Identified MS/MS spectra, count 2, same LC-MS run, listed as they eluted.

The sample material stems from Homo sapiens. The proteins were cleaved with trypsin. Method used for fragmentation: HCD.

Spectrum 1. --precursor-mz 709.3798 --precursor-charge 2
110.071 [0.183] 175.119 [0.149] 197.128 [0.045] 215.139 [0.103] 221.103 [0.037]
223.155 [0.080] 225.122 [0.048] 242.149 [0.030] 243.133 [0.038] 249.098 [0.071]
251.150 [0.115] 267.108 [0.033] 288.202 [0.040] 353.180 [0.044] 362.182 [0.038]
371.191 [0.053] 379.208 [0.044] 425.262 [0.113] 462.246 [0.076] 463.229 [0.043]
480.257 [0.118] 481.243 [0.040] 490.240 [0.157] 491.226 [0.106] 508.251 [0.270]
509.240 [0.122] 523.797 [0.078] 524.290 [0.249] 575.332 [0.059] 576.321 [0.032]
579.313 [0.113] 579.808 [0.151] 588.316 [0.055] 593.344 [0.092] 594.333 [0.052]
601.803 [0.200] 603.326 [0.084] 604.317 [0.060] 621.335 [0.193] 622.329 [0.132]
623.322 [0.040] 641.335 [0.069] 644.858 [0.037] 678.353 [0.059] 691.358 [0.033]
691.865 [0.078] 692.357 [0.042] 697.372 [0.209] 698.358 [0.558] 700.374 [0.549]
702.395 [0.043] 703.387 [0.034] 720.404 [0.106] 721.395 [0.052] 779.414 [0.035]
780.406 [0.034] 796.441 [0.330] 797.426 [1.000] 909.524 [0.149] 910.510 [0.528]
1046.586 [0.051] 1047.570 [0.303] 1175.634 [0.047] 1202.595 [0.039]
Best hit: ELQHIVGSQ(deam)HIR [almost certain, 99%]
Precursor error: -1.6 ppm | Measured neutral mass: 1416.745 Da
Assigned peaks: 797.43 y_7 | 698.36 y_6 | 700.37 precursor-H2O++ | 910.51 y_8 | 1047.57 y_9 | 508.25 b_4 | 524.29 y_9++ | 621.34 b_5 | 110.07 imm. H | 490.24 b_4-H2O | 579.81 y_10-NH3++ | 175.12 y_1 | 622.33 b_11++ | 480.26 a_4 | 251.15 internal-HI | 579.31 y_10-H2O++ | 425.26 y_3 | 720.40 b_6 | 491.23 b_4-NH3 | 215.14 a_2 | 593.34 a_5 | 603.33 b_5-H2O | 223.16 internal-HI-CO | 641.34 y_5 | 588.32 y_10++ | 371.19 b_3 | 225.12 b_2-H2O | 1175.63 y_10 | 379.21 internal-LQH | 353.18 b_3-H2O | 702.40 b_6-H2O | 623.32 y_5-H2O | 288.20 y_2 | 243.13 b_2 | 644.86 y_11++ | 779.41 y_7-H2O | 780.41 y_7-NH3 | 267.11 internal-Q(deam)H | 242.15 internal-LQ

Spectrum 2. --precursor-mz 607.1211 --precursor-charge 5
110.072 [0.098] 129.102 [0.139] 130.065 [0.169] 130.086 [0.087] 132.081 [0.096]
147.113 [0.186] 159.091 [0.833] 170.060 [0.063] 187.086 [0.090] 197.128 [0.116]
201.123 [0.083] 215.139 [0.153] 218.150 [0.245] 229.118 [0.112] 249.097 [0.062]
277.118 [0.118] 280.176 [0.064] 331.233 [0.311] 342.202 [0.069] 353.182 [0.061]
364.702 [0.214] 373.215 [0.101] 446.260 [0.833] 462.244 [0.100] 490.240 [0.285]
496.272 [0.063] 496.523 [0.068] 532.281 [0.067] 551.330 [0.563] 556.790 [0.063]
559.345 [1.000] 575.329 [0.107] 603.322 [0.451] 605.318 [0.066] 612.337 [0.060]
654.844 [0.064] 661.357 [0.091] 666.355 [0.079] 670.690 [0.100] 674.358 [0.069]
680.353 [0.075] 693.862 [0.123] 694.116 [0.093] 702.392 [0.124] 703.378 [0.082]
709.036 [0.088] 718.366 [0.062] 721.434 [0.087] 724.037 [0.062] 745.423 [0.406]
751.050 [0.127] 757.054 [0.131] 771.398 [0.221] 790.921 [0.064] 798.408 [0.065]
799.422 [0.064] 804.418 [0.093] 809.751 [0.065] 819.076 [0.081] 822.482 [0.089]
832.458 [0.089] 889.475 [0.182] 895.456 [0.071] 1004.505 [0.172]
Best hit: ELQHIVGSQHIRAEKAMVDGSWLDLAK [highly likely, 90%]
Precursor error: -0.6 ppm | Measured neutral mass: 3030.569 Da
Assigned peaks: 559.35 y_5 | 159.09 imm. W | 446.26 y_4 | 603.32 b_5-H2O | 745.42 y_6 | 331.23 y_3 | 490.24 b_4-H2O | 218.15 y_2 | 771.40 y_21+++ | 364.70 y_6-NH3++ | 147.11 y_1 | 889.48 y_8 | 1004.51 y_9 | 215.14 a_2 | 129.10 y_1-H2O | 702.39 b_6-H2O | 229.12 internal-LD | 373.22 y_6++ | 110.07 imm. H | 804.42 y_22+++ | 832.46 y_7 | 130.09 y_1-NH3 | 201.12 y_2-NH3 | 703.38 b_6-NH3 | 342.20 internal-LDL | 790.92 b_14-H2O++ | 280.18 y_5++ | 353.18 b_3-H2O